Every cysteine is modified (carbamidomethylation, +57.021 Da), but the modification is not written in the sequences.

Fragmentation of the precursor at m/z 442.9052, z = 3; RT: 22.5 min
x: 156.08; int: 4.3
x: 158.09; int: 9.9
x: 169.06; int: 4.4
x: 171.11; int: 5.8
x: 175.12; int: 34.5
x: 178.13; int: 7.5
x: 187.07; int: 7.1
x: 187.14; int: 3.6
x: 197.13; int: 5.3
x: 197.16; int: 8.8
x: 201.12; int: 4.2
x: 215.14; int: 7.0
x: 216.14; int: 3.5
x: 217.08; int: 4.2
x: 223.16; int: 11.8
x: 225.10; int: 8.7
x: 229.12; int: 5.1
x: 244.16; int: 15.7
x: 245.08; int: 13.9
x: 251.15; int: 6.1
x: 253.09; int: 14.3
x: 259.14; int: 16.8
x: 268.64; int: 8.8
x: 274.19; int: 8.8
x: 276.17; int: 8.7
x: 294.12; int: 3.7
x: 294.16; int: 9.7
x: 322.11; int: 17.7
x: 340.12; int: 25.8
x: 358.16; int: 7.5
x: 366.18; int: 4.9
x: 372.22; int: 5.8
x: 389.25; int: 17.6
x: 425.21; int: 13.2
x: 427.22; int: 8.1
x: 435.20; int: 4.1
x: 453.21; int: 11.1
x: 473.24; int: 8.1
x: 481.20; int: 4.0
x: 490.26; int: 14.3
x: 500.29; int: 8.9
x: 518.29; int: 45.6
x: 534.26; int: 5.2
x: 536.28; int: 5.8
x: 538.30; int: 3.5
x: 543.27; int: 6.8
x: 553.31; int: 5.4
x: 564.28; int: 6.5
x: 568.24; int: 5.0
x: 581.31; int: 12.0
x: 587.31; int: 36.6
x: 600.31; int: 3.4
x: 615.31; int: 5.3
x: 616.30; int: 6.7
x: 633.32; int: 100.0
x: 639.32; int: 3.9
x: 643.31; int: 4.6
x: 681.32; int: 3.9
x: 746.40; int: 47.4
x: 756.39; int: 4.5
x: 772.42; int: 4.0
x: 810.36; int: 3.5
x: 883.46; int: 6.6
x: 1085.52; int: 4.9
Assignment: KLSDHIDEITR, 0.99
Molecular formula: C56H95N17O20 | Precursor error: -0.1 ppm | Explained intensity: 70% | Protein match: ATPase inhibitor, mitochondrial (MMYC01_205051, A0A175W386) | Protein positions: 80-90 | Protein's organism: Madurella mycetomatis | Measured neutral mass: 1325.694 Da | Residues whose order the peaks leave open: K1-L2, S3-D4
Fragment ions: 158.09 is y1-NH3; 175.12 is y1; 187.14 is internal IT-CO; 197.13 is internal IT-H2O; 201.12 is internal LS; 215.14 is internal IT; 217.08 is internal DE-CO; 223.16 is internal HI-CO; 225.10 is internal DH-CO; 229.12 is internal ID; 245.08 is internal DE; 251.15 is internal HI; 253.09 is internal DH; 259.14 is y2-NH3; 276.17 is y2; 322.11 is internal SDH-H2O; 340.12 is internal SDH; 358.16 is internal IDE; 366.18 is internal DHI; 372.22 is y3-NH3; 389.25 is y3; 427.22 is b4-NH3; 453.21 is internal LSDH; 481.20 is internal DHID; 518.29 is y4; 534.26 is y9-H2O 2+; 543.27 is y9 2+; 553.31 is a5; 564.28 is b5-NH3; 581.31 is b5; 615.31 is y5-H2O; 616.30 is y5-NH3; 633.32 is y5; 746.40 is y6; 883.46 is y7; 1085.52 is y9

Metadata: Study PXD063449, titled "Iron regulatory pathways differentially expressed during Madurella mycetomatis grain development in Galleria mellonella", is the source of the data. Species sampled: Madurella mycetomatis. Digestion: trypsin. Mass spectrometer: Q Exactive. Fragmentation method: HCD.